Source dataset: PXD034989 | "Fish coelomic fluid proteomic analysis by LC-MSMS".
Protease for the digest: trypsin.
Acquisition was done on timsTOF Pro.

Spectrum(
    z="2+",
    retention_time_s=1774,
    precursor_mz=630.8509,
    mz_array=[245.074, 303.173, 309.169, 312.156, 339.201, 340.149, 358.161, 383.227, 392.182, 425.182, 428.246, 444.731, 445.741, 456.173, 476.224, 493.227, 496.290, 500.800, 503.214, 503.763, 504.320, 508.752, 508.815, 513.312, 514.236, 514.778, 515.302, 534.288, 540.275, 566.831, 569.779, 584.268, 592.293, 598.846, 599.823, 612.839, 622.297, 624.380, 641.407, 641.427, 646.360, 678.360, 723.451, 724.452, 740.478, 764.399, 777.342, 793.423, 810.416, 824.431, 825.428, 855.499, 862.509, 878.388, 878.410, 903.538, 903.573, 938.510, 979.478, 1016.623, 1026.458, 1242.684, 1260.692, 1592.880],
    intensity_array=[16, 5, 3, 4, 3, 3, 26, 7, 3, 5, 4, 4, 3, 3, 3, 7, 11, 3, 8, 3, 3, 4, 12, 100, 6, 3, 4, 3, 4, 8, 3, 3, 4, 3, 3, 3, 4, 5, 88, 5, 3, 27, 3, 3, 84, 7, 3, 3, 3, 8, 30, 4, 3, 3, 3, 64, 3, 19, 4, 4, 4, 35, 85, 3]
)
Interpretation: EDLYVKPIQR (prob. 0.99)
Elemental formula: C57H93N15O17 | Precursor error: -0.1 ppm | Bonds covered: 6 of 9 | Stretches of unproven order: E1-D2, P7-I8, Q9-R10
What each peak is: [(245.07, "b2"), (303.17, "y2"), (339.20, "int. PIQ"), (340.15, "b3-H2O"), (358.16, "b3"), (392.18, "int. DLY"), (496.29, "y4-NH3"), (503.21, "b4-H2O"), (504.32, "int. LYVK"), (508.82, "y8++"), (513.31, "y4"), (624.38, "y5-NH3"), (641.41, "y5"), (723.45, "y6-NH3"), (740.48, "y6"), (903.54, "y7"), (1016.62, "y8"), (1260.69, "prec")]